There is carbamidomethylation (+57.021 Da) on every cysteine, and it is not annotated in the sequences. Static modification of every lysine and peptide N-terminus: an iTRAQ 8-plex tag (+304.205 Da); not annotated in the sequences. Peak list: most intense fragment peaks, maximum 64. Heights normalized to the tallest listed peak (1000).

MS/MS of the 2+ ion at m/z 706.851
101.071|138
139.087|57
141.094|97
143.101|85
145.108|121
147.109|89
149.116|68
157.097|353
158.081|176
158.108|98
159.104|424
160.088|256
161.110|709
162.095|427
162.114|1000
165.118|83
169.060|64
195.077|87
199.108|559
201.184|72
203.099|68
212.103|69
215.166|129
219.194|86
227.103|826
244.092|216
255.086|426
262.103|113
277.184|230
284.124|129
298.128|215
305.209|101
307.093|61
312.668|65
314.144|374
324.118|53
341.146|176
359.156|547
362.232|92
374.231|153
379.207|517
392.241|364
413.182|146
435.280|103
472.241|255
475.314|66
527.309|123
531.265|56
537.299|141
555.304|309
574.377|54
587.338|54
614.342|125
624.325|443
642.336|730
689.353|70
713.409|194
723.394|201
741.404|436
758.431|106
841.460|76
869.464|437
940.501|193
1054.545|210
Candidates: {"SYSVQANPEGG": 0.99}
Modified residues: only the fixed ones; Share of listed intensity explained: 39%; Cleavages seen: 8 of 10; From protein: Multifunctional fusion protein (rbcS, Q9TK51); Location: 127-137; Protein's organism: Phaeodactylum tricornutum; Observed mass: 1411.687 Da; Residues whose order the peaks leave open: E9-G11
Peak labels: 101.071 -> immonium Q, 244.092 -> y3-H2O, 262.103 -> y3, 284.124 -> internal PEG, 305.209 -> whole tag, 314.144 -> internal QAN, 341.146 -> y4-H2O, 359.156 -> y4, 392.241 -> b1, 527.309 -> a2, 537.299 -> b2-H2O, 555.304 -> b2, 614.342 -> a3, 624.325 -> b3-H2O, 642.336 -> b3, 713.409 -> a4, 723.394 -> b4-H2O, 741.404 -> b4, 869.464 -> b5, 940.501 -> b6, 1054.545 -> b7

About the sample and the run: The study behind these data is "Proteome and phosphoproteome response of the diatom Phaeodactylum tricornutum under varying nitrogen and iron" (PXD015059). The origin of the sample is Phaeodactylum tricornutum. Sample details: material: cells. Digest: trypsin. Which instrument? LTQ Orbitrap Velos.